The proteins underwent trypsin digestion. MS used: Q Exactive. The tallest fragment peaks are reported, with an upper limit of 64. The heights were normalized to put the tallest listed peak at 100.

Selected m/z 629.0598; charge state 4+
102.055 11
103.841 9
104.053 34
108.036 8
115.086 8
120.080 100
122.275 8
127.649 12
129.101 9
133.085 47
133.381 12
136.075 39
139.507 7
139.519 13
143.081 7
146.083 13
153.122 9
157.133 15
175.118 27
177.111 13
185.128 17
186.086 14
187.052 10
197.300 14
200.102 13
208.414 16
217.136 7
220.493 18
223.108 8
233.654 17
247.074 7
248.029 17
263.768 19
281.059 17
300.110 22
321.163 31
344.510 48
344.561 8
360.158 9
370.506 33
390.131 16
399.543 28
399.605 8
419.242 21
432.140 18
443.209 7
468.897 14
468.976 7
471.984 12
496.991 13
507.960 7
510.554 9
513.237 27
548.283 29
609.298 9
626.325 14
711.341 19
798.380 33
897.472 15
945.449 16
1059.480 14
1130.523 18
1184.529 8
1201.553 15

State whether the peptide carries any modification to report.
No.

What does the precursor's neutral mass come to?
2512.210 Da. Working: subtract the proton mass 1.00728 from the m/z, then multiply by 4.

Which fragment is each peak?
* 175.118 = y1
* 419.242 = y3
* 548.283 = y4
* 711.341 = y5
* 798.380 = y6
* 945.449 = y7
* 1059.480 = y8
* 1130.523 = y9
* 1201.553 = y10
* 200.102 = b2
* 513.237 = b5
* 626.325 = b6
* 1184.529 = y10-NH3
* 609.298 = b6-NH3
* 390.131 = MEE internal
* 443.209 = EEIA internal
* 102.055 = Imm-E
* 104.053 = Imm-M
* 120.080 = Imm-F
* 136.075 = Imm-Y

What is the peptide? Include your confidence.
1) AQQNAIALMEEIAANFSYEMIR: 99%

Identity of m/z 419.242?
You are looking at y3 at m/z 419.242, which corresponds to the last 3 residues (MIR), charge 1+.

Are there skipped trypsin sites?
There are none.